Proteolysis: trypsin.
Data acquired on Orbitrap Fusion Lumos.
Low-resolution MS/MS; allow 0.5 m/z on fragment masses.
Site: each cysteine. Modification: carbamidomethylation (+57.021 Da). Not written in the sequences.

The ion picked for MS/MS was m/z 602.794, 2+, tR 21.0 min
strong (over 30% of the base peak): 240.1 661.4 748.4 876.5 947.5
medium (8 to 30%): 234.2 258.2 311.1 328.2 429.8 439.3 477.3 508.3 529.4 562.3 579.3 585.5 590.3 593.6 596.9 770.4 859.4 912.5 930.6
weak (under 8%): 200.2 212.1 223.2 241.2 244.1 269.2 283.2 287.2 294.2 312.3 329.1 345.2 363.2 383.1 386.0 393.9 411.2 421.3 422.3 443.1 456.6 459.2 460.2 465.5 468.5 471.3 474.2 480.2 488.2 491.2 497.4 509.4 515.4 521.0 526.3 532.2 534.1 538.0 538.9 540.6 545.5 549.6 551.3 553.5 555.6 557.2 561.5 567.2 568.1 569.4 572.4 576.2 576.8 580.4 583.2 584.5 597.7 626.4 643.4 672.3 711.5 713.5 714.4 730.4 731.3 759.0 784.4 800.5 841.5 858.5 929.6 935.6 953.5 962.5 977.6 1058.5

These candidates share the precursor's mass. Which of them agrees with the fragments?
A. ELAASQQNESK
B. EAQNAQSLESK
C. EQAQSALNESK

Best fit: C

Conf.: 0.99
Fragment assignments: 234.2 y2 | 363.2 y3 | 477.3 y4 | 590.3 y5 | 661.4 y6 | 748.4 y7 | 876.5 y8 | 947.5 y9 | 258.2 b2 | 345.2 y3-H2O | 460.2 y4-NH3 | 572.4 y5-H2O | 643.4 y6-H2O | 730.4 y7-H2O | 858.5 y8-H2O | 859.4 y8-NH3 | 429.8 y8-H2O 2+ | 930.6 y9-NH3 | 529.4 y10-H2O 2+ | 240.1 b2-H2O | 311.1 b3-H2O | 439.3 b4-H2O | 526.3 b5-H2O | 953.5 b9-H2O | 593.6 prec-H2O 2+